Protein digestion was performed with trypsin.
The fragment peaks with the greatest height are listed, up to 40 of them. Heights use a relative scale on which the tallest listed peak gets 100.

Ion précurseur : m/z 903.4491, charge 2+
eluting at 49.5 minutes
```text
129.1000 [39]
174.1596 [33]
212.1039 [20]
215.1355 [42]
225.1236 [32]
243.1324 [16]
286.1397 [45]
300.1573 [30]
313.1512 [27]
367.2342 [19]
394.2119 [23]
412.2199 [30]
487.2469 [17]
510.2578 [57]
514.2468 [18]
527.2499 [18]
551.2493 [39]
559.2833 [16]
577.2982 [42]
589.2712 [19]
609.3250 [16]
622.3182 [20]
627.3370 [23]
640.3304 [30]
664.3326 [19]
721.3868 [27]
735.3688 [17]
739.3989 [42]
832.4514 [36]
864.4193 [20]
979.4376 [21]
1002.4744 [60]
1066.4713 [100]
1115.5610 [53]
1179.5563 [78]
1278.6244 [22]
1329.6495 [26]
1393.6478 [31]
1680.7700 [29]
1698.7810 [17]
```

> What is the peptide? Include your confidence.
1. ELGLDVISDEAIEQM[Oxidation]K	0.99

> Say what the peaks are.
y4 (551.25); y5 (664.33); y6 (735.37); y7 (864.42); y8 (979.44); y9 (1066.47); y10 (1179.56); y11 (1278.62); y12 (1393.65); b2 (243.13); b3 (300.16); b6 (627.34); y9-CH4SO (1002.47); y10-CH4SO (1115.56); y12-CH4SO (1329.65); b2-H2O (225.12); b5-H2O (510.26); b6-H2O (609.33); a2 (215.14); GLD internal (286.14)